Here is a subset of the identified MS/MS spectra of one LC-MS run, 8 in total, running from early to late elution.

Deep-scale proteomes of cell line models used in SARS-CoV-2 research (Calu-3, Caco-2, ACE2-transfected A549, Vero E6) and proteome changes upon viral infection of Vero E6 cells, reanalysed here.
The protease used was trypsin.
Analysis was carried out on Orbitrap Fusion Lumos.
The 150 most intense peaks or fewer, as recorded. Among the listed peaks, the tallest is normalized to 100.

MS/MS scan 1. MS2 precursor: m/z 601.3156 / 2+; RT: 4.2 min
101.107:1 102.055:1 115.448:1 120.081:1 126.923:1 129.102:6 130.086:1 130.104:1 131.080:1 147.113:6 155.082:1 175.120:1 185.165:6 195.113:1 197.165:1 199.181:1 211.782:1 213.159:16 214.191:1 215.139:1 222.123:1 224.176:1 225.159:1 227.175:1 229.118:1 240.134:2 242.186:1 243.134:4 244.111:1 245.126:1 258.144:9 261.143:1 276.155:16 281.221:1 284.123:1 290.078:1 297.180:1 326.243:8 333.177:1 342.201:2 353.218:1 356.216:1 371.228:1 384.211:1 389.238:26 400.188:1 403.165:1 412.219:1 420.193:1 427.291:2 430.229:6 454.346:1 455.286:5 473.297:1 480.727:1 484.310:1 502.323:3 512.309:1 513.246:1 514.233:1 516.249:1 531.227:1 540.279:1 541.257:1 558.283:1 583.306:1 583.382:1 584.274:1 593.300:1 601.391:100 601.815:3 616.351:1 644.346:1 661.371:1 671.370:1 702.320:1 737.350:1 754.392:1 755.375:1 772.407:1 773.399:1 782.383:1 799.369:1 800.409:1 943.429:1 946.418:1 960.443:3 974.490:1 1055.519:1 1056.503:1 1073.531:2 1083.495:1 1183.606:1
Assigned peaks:
147.113 → y1 +K
276.155 → y2 +E
333.177 → y3 +G
430.229 → y4 +P
558.283 → y5 +Q
671.370 → y6 +L
800.409 → y7 +E
960.443 → y8 +C(+57.02)
480.727 → y8 2+
1073.531 → y9 +L
242.186 → b2 +KL
644.346 → b5 +C(+57.02)EL
772.407 → b6 +Q
1055.519 → b9 +PGE
129.102 → y1-H2O
130.086 → y1-NH3
258.144 → y2-H2O
412.219 → y4-H2O
540.279 → y5-H2O
541.257 → y5-NH3
1056.503 → y9-NH3
224.176 → b2-H2O
225.159 → b2-NH3
513.246 → b4-H2O
514.233 → b4-NH3
754.392 → b6-H2O
755.375 → b6-NH3
101.107 → a1
214.191 → a2
616.351 → a5
284.123 → int(PGE)
403.165 → int(LC(+57.02)E)
516.249 → int(LC(+57.02)EL)
102.055 → Imm-E
130.104 → y1-H2O M+1
Best hit: KLC(+57.02)ELQPGEK, very strong
Backbone bonds with an ion: 9 of 9 | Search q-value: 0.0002

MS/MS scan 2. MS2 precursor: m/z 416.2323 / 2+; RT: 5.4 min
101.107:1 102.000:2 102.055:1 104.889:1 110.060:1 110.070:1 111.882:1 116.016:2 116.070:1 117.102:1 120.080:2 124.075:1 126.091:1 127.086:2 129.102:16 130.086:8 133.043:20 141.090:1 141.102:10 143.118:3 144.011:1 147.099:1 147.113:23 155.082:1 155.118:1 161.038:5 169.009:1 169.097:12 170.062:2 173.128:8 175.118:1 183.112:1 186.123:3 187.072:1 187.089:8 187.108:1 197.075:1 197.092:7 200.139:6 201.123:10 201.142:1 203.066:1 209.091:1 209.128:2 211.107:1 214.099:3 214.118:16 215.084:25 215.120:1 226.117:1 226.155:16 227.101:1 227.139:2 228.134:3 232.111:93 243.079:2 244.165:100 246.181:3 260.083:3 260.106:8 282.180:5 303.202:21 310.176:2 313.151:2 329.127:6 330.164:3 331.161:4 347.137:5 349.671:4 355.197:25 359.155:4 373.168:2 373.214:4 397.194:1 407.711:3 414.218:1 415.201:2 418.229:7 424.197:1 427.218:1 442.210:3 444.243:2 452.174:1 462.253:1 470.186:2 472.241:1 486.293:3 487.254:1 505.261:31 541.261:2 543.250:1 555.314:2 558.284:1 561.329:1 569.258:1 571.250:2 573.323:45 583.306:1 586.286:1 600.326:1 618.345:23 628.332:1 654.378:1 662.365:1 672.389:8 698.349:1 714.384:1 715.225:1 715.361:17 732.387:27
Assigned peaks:
147.113 → y1 +K
246.181 → y2 +V
303.202 → y3 +G
418.229 → y4 +D
505.261 → y5 +S
618.345 → y6 +I
732.387 → y7 +N
214.118 → b2 +VN
586.286 → b6
129.102 → y1-H2O
130.086 → y1-NH3
487.254 → y5-H2O
715.361 → y7-NH3
197.092 → b2-NH3
310.176 → b3-NH3
569.258 → b6-NH3
186.123 → a2
558.284 → a6
359.155 → int(SDGV)
101.107 → Imm-K
215.120 → b2 M+1
Best hit: VNISDGVK, very strong
Backbone bonds with an ion: 7 of 7 | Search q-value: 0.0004

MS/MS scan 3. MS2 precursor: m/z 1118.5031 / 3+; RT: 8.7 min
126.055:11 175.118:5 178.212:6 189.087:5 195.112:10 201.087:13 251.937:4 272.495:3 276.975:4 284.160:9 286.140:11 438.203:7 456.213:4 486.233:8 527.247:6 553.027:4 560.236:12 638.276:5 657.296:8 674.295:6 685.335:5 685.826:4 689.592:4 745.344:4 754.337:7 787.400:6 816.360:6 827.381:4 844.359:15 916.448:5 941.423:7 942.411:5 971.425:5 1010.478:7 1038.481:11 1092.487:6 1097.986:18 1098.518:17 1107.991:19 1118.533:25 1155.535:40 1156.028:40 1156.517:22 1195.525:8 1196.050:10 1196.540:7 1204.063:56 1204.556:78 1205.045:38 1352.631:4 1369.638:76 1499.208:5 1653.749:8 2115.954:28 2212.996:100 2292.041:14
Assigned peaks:
175.118 → y1 +R
486.233 → y4 +SHS
787.400 → y7 +STL
916.448 → y8 +E
1369.638 → y12
685.335 → y12 2+
1653.749 → y14 +FH
827.381 → y14 2+
2115.954 → y18
2212.996 → y19 +P
1155.535 → y20 2+ +P
1204.063 → y21 2+ +P
189.087 → b2 +ST
674.295 → b7
745.344 → b8 +A
1352.631 → y12-NH3
1097.986 → y19-H2O 2+
2292.041 → y20-H2O
1195.525 → y21-NH3 2+
284.160 → b3-H2O
456.213 → b5-H2O
527.247 → b6-H2O
195.112 → int(PP)
201.087 → int(AE)
286.140 → int(LGD)
560.236 → int(PPYSD)
1156.028 → y20 2+ M+1
1204.556 → y21 2+ M+1
Best hit: STLGDAEASDPPPPYSDFHPNNQESTLSHSR, strong
Backbone bonds with an ion: 13 of 30 | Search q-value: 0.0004

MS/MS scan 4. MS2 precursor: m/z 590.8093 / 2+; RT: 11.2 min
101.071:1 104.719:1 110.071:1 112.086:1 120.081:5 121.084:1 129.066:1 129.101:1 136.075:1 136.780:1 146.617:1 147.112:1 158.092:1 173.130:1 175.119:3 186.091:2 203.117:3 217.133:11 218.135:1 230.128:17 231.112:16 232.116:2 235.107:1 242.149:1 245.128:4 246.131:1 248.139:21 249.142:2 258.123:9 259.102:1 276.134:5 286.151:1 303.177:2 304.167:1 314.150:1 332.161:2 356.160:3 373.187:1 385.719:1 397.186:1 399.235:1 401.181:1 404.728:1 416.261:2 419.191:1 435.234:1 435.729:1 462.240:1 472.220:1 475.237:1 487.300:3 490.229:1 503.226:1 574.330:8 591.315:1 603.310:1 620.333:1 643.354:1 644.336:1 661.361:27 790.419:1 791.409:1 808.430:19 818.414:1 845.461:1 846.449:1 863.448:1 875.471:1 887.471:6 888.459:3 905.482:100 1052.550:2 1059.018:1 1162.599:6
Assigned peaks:
175.119 → y1 +R
303.177 → y2 +Q
416.261 → y3 +L
487.300 → y4 +A
574.330 → y5 +S
661.361 → y6 +S
808.430 → y7 +F
905.482 → y8 +P
1052.550 → y9 +F
276.134 → b2 +QF
373.187 → b3 +P
158.092 → y1-NH3
286.151 → y2-NH3
399.235 → y3-NH3
643.354 → y6-H2O
644.336 → y6-NH3
790.419 → y7-H2O
791.409 → y7-NH3
887.471 → y8-H2O
888.459 → y8-NH3
258.123 → b2-H2O
356.160 → b3-NH3
503.226 → b4-NH3
101.071 → a1
248.139 → a2
217.133 → int(FP-CO)
235.107 → int(FS)
242.149 → int(LQ)
245.128 → int(FP)
314.150 → int(PFS-H2O)
332.161 → int(PFS)
419.191 → int(PFSS)
490.229 → int(PFSSA)
603.310 → int(PFSSAL)
112.086 → Imm-R-NH3
120.081 → Imm-F
121.084 → Imm-F M+1
218.135 → int(FP-CO) M+1
246.131 → int(FP) M+1
249.142 → a2 M+1
Best hit: QFPFSSALQR, very strong
Backbone bonds with an ion: 9 of 9 | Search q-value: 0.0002

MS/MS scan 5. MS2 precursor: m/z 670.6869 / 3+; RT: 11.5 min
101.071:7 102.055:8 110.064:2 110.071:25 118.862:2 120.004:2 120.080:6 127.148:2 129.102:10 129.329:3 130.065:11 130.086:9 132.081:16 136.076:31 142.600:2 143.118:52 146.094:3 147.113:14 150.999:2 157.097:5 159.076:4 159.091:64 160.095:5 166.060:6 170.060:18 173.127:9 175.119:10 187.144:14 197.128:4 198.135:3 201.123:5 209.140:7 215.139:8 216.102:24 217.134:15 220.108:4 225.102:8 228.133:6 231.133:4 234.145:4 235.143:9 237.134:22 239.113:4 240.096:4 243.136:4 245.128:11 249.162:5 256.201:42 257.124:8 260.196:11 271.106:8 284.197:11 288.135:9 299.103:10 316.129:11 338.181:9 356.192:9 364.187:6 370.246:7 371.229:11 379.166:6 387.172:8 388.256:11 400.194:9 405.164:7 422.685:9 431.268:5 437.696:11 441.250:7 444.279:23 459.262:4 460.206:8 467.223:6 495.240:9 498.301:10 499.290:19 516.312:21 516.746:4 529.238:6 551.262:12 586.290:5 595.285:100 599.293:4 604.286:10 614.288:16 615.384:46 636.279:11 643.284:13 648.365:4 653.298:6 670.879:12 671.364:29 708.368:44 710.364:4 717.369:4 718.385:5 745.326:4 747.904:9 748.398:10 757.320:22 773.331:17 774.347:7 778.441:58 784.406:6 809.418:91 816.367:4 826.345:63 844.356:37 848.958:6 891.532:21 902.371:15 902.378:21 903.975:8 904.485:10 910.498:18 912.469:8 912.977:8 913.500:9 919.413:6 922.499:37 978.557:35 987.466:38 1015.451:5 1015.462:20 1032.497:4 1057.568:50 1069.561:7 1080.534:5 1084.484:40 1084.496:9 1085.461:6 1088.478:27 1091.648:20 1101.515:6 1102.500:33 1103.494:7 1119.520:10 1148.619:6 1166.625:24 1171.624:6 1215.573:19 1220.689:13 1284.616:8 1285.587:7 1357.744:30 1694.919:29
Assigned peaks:
147.113 → y1 +K
260.196 → y2 +L
388.256 → y3 +Q
516.312 → y4 +Q
615.384 → y5 +V
778.441 → y6 +Y
891.532 → y7 +L
978.557 → y8 +S
1091.648 → y9 +L
1220.689 → y10 +E
1357.744 → y11 +H
747.904 → y12 2+ +H
1694.919 → y14 +SL
316.129 → b2 +WE
653.298 → b5 +SLH
919.413 → b7 +HE
460.206 → b7 2+
1032.497 → b8 +L
516.746 → b8 2+
1119.520 → b9 +S
129.102 → y1-H2O
130.086 → y1-NH3
370.246 → y3-H2O
371.229 → y3-NH3
498.301 → y4-H2O
499.290 → y4-NH3
903.975 → y15-NH3 2+
1101.515 → b9-H2O
551.262 → b9-H2O 2+
288.135 → a2
338.181 → int(SLH)
356.192 → int(VQQ)
364.187 → int(SLY)
467.223 → int(ESLH)
101.071 → Imm-Q
102.055 → Imm-E
110.071 → Imm-H
136.076 → Imm-Y
159.091 → Imm-W
160.095 → Imm-W M+1
Best hit: WESLHHELSLYVQQLK, very strong
Backbone bonds with an ion: 13 of 15 | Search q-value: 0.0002

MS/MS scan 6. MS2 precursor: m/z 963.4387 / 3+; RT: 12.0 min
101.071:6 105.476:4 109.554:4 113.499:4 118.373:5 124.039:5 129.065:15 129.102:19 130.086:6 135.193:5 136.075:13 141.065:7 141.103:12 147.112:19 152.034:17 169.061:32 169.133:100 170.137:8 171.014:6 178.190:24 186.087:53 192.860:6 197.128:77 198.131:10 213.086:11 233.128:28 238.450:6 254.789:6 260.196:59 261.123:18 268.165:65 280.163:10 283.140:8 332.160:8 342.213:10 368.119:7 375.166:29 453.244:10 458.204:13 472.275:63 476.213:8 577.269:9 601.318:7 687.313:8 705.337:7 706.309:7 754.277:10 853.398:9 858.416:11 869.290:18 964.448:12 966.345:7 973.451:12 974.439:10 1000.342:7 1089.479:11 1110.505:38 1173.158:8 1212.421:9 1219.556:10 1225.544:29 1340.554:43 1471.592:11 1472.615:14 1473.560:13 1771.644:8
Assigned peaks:
147.112 → y1 +K
260.196 → y2 +L
472.275 → y4 +PD
601.318 → y5 +E
858.416 → y7 +QE
973.451 → y8 +D
1110.505 → y9 +H
1340.554 → y11 +DD
1471.592 → y12 +M
186.087 → b2 +GQ
283.140 → b3 +P
453.244 → b5 +VA
129.102 → y1-H2O
130.086 → y1-NH3
169.061 → b2-NH3
268.165 → int(PVA)
332.160 → int(APY)
368.119 → int(DDH)
375.166 → int(PYN)
476.213 → int(PYNT)
101.071 → Imm-Q
136.075 → Imm-Y
Best hit: GQPVAPYNTTQFLMDDHDQEEPDLK, very strong
Backbone bonds with an ion: 12 of 24 | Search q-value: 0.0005

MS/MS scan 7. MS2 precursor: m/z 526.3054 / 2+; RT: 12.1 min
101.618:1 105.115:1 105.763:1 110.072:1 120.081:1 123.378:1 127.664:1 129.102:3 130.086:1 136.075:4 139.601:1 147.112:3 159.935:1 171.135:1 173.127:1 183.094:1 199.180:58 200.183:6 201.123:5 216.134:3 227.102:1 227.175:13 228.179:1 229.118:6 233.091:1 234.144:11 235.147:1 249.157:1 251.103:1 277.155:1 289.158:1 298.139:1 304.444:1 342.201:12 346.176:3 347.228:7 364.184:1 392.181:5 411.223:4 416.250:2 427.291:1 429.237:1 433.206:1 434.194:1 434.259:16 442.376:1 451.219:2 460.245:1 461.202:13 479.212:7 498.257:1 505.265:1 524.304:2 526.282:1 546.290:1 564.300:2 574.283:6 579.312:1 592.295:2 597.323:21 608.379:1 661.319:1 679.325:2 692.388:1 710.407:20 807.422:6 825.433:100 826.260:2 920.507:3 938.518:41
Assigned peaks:
147.112 → y1 +K
234.144 → y2 +S
347.228 → y3 +L
434.259 → y4 +S
597.323 → y5 +Y
710.407 → y6 +L
825.433 → y7 +D
938.518 → y8 +L
227.175 → b2 +IL
342.201 → b3 +D
129.102 → y1-H2O
130.086 → y1-NH3
216.134 → y2-H2O
416.250 → y4-H2O
579.312 → y5-H2O
807.422 → y7-H2O
920.507 → y8-H2O
199.180 → a2
173.127 → int(SL-CO)
201.123 → int(SL)
229.118 → int(LD)
233.091 → int(YS-H2O)
249.157 → int(LY-CO)
251.103 → int(YS)
277.155 → int(LY)
346.176 → int(LYS-H2O)
364.184 → int(LYS)
392.181 → int(DLY)
451.219 → int(YSLS)
479.212 → int(DLYS)
505.265 → int(LDLY)
136.075 → Imm-Y
200.183 → a2 M+1
228.179 → b2 M+1
235.147 → y2 M+1
Best hit: ILDLYSLSK, very strong
Backbone bonds with an ion: 8 of 8 | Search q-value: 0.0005

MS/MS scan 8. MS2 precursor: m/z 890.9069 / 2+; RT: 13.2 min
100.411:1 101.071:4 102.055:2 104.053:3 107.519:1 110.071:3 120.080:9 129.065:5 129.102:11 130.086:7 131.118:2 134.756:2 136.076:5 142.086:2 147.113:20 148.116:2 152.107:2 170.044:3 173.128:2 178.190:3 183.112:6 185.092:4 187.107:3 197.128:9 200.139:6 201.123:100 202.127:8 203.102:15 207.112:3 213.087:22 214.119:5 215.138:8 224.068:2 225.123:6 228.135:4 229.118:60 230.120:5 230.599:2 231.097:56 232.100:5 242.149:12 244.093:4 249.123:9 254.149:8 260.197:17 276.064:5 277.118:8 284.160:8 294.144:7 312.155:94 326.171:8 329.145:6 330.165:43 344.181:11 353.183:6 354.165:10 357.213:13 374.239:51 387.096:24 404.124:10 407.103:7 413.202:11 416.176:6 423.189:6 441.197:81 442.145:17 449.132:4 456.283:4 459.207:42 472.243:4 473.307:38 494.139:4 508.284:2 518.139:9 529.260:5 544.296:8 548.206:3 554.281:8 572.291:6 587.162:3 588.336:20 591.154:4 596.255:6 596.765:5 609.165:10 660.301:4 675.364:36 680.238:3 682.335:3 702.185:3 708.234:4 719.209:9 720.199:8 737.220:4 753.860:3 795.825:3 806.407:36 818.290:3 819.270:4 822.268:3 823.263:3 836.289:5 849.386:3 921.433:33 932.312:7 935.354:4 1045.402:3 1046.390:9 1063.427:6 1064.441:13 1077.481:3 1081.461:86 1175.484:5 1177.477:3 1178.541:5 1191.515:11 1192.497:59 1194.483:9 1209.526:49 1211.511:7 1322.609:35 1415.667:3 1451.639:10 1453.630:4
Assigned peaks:
147.113 → y1 +K
260.197 → y2 +L
374.239 → y3 +N
473.307 → y4 +V
588.336 → y5 +D
675.364 → y6 +S
806.407 → y7 +M
921.433 → y8 +D
1081.461 → y9 +C(+57.02)
1209.526 → y10 +Q
1322.609 → y11 +I
1451.639 → y12 +E
229.118 → b2 +DL
330.165 → b3 +T
459.207 → b4 +E
572.291 → b5 +I
129.102 → y1-H2O
130.086 → y1-NH3
357.213 → y3-NH3
456.283 → y4-NH3
1064.441 → y9-NH3
1191.515 → y10-H2O
1192.497 → y10-NH3
596.255 → y10-H2O 2+
312.155 → b3-H2O
441.197 → b4-H2O
554.281 → b5-H2O
682.335 → b6-H2O
201.123 → a2
544.296 → a5
197.128 → int(LT-H2O)
200.139 → int(NL-CO)
203.102 → int(TE-CO)
213.087 → int(TE-H2O)
214.119 → int(VN)
215.138 → int(LT)
228.135 → int(NL)
231.097 → int(TE)
242.149 → int(IQ)
276.064 → int(C(+57.02)D)
326.171 → int(LTE-H2O)
329.145 → int(DVN)
344.181 → int(LTE)
404.124 → int(QC(+57.02)D)
407.103 → int(C(+57.02)DM)
416.176 → int(SDVN)
449.132 → int(DMSD)
494.139 → int(C(+57.02)DMS)
101.071 → Imm-Q
102.055 → Imm-E
104.053 → Imm-M
148.116 → y1 M+1
202.127 → a2 M+1
230.120 → b2 M+1
232.100 → int(TE) M+1
Best hit: DLTEIQC(+57.02)DMSDVNLK, very strong
Backbone bonds with an ion: 13 of 14 | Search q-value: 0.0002